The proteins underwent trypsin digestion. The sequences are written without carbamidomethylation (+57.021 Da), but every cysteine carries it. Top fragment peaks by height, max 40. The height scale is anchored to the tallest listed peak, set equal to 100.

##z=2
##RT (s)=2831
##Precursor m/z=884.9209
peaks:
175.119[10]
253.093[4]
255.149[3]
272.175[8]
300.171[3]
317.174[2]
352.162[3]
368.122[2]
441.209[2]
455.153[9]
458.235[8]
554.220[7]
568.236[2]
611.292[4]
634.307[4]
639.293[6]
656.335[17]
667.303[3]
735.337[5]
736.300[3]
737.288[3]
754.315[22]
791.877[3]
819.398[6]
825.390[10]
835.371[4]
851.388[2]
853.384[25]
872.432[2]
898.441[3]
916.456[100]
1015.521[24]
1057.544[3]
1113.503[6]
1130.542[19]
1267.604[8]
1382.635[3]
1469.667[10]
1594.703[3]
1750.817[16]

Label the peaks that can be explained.
y1 175.119, int. DH 253.093, a2 272.175, b2 300.171, int. HDV 352.162, int. DHD 368.122, y4-NH3 441.209, int. SDHD 455.153, y4 458.235, a5 611.292, y11 2+ 634.307, b5 639.293, y6 656.335, y13 2+ 735.337, b6-H2O 736.300, b6 754.315, y14 2+ 791.877, y7 819.398, a7 825.390, b7-H2O 835.371, b7 853.384, y8-H2O 898.441, y8 916.456, y9 1015.521, b9 1113.503, y10 1130.542, y11 1267.604, y12 1382.635, y13 1469.667, b14 1594.703

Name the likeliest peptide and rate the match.
  WLSDHDVPYPTPADR (99%)

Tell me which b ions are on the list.
b2, b5, b6, b7, b9 and b14.

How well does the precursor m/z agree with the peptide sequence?
The m/z should be 884.9181 in theory, so the error is +3.2 ppm.

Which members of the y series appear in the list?
y1, y4, y6, y7, y8, y9, y10, y11, y12, y13 and y14.